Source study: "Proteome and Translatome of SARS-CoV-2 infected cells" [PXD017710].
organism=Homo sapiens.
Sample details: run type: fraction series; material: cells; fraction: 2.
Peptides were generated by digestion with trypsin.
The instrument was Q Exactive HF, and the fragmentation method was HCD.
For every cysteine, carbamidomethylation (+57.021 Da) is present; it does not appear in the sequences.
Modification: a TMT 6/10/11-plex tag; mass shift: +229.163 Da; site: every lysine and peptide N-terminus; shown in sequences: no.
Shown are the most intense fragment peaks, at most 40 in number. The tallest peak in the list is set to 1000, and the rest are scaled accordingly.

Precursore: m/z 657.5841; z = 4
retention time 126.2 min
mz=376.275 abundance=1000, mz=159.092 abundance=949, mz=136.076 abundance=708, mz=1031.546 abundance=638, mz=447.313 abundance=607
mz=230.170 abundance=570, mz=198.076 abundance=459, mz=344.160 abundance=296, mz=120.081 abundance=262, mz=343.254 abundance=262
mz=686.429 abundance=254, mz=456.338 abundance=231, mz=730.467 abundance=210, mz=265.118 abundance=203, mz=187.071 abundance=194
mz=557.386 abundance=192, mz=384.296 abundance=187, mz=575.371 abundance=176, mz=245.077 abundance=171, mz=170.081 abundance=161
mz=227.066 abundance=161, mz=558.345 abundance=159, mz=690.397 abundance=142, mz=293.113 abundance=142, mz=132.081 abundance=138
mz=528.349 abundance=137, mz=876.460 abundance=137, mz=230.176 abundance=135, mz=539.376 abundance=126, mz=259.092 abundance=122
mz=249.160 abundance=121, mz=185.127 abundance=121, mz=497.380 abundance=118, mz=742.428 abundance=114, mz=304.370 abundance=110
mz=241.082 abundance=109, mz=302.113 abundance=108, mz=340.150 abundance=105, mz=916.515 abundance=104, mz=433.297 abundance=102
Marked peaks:
* 376.28 = y(1) +K
* 447.31 = y(2) +A
* 575.37 = y(3) +Q
* 690.40 = y(4) +D
* 876.46 = y(6) +GE
* 343.25 = b(1) +L
* 456.34 = b(2) +L
* 557.39 = b(3) +T
* 686.43 = b(4) +E
* 916.52 = b(6) +TE
* 1031.55 = b(7) +D
* 558.35 = y(3)-NH3
* 539.38 = b(3)-H2O
* 187.07 = int. EG
* 227.07 = int. ED-H2O
* 241.08 = int. EE-H2O
* 245.08 = int. ED
* 259.09 = int. EE
* 265.12 = int. YE-CO
* 293.11 = int. YE
* 302.11 = int. DW
* 136.08 = Y immonium
* 159.09 = W immonium
* 230.17 = cleaved tag
ID: LLTETEDWLYEEGEDQAK (confidence 99%)
Modified residues: only the fixed ones
Monoisotopic mass: 2626.3056 Da
Mass error: +0.6 ppm
Cleavages seen: 11 of 17
From protein: Heat shock protein 105 kDa (HSPH1, Q92598)
Protein's organism: Homo sapiens
Stretches of unproven order: T5-E6, W8-E12, G13-E14